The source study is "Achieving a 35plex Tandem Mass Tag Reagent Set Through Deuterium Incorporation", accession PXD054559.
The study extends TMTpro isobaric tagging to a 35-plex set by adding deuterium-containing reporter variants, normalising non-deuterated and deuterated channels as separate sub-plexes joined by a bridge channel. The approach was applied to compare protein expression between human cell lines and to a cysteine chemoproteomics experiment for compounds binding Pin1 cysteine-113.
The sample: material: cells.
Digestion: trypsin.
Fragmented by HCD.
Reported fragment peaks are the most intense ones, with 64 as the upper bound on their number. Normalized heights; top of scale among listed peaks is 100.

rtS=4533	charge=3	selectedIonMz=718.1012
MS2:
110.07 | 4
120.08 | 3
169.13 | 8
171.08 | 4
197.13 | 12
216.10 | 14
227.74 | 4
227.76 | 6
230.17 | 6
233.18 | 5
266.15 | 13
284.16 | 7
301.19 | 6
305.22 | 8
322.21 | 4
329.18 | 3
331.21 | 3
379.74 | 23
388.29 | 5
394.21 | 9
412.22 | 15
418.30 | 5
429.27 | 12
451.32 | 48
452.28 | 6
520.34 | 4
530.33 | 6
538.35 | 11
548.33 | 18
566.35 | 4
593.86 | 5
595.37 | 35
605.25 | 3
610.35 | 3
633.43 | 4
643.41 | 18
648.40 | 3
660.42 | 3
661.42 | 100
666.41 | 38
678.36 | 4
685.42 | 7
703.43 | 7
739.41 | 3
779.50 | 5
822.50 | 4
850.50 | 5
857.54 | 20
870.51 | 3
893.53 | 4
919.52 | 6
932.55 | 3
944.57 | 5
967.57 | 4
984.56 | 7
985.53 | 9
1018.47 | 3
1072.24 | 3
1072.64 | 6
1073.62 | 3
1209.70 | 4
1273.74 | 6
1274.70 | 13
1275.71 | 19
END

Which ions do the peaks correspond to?
* 451.32 = y1
* 538.35 = y2
* 595.37 = y3
* 666.41 = y4
* 779.50 = y5
* 967.57 = y7
* 548.33 = b3
* 661.42 = b4
* 857.54 = b6
* 944.57 = b7
* 1072.64 = b8
* 648.40 = y4-H2O
* 429.27 = b2-H2O
* 530.33 = b3-H2O
* 643.41 = b4-H2O
* 520.34 = a3
* 633.43 = a4
* 169.13 = internal PV-CO
* 197.13 = internal PV
* 216.10 = internal SQ
* 266.15 = internal PVS-H2O
* 284.16 = internal PVS
* 329.18 = internal SQI
* 412.22 = internal PVSQ
* 305.22 = cleaved tag

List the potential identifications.
(tmtpro)-AATIPVSQISTIAGSK(tmtpro) 99%

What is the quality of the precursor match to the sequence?
By calculation the m/z is 718.0993, which means an error of +2.7 ppm.